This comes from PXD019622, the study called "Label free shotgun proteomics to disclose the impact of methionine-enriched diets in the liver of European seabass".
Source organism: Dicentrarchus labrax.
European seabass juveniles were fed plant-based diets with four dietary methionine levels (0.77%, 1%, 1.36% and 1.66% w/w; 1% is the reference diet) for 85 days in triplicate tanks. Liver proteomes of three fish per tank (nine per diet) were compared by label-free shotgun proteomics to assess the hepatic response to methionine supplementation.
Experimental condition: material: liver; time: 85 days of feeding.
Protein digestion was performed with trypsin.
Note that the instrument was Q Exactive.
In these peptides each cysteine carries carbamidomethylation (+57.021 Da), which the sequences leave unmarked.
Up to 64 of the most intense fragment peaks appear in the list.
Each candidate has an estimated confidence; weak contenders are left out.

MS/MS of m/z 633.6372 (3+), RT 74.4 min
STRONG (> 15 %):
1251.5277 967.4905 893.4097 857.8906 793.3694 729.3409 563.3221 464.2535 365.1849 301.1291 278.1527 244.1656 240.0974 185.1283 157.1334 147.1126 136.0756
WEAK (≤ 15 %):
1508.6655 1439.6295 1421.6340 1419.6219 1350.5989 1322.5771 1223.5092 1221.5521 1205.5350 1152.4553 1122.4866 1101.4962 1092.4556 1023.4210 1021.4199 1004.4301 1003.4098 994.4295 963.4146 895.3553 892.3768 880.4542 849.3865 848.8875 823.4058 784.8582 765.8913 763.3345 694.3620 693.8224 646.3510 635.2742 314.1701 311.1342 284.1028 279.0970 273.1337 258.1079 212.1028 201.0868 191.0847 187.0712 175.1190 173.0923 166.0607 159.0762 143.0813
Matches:
#1 LAEQAERYDEMVVSMK | 99%
Modifications: none | Chemical formula: C80H131N21O28S2 | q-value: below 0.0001 | Protein: 14-3-3 protein epsilon (ywhae1, A0A8P4GQE6) | Protein positions: 13-28 | Species: Dicentrarchus labrax | Measured neutral mass: 1897.890 Da | Stretches of unproven order: E6-R7, Y8-D9
Ions assigned:
ion	m/z
immonium Y	136.0756
y1	147.1126
a2	157.1334
AE-CO internal	173.0923
b2	185.1283
AE internal	201.0868
EQ-H2O internal	240.0974
EQ internal	258.1079
y2	278.1527
YD internal	279.0970
b3	314.1701
y3	365.1849
y4	464.2535
y5	563.3221
y11²⁺	693.8224
y6	694.3620
y12²⁺	729.3409
y13-NH3²⁺	784.8582
y13²⁺	793.3694
y7	823.4058
y14-H2O²⁺	848.8875
y14-H2O²⁺ isotope	849.3865
y14²⁺	857.8906
y15²⁺	893.4097
y9	1101.4962
b10	1205.5350